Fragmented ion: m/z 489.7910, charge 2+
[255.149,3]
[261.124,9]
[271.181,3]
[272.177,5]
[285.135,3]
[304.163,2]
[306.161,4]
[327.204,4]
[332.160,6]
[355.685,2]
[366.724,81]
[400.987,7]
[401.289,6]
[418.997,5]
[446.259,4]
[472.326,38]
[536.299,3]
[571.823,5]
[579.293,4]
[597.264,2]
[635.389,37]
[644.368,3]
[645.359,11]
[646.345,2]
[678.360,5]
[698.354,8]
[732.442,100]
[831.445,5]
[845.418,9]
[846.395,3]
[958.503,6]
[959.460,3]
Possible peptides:
1) FVPYALLR - 99%
Molecular formula: C49H75N11O10; Calculated monoisotopic mass: 977.5698 Da; Mass error: -2.4 ppm; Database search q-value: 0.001; Protein match: Lipoprotein (MXAN_6185, Q1CZ57); Location: 159-166; Protein's organism: Myxococcus xanthus; Observed mass: 977.567 Da; Residues the ladder does not order: F1-V2, L6-R8
Assigned peaks:
[255.149,3] n/a
[261.124,9] internal PY
[271.181,3] n/a
[272.177,5] n/a
[285.135,3] n/a
[304.163,2] n/a
[306.161,4] n/a
[327.204,4] n/a
[332.160,6] internal PYA
[355.685,2] n/a
[366.724,81] y6^2
[400.987,7] n/a
[401.289,6] y3
[418.997,5] n/a
[446.259,4] n/a
[472.326,38] y4
[536.299,3] n/a
[571.823,5] n/a
[579.293,4] n/a
[597.264,2] n/a
[635.389,37] y5
[644.368,3] n/a
[645.359,11] n/a
[646.345,2] n/a
[678.360,5] n/a
[698.354,8] n/a
[732.442,100] y6
[831.445,5] n/a
[845.418,9] n/a
[846.395,3] n/a
[958.503,6] n/a
[959.460,3] n/a
Likely also present: ALAAALLFHDEGLK, 3+, precursor 490.28. Ions: 327.204 (b4); 446.259 (y4); 845.418 (y7); 958.503 (y8)

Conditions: The sample originates from Myxococcus xanthus DK 1622. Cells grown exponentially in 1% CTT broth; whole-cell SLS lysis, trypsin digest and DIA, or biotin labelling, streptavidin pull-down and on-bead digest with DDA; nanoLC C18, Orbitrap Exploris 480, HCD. Sample conditions: strain: DK1622 background; material: cells. The proteins underwent trypsin digestion. Instrument: Orbitrap Exploris 480, HCD.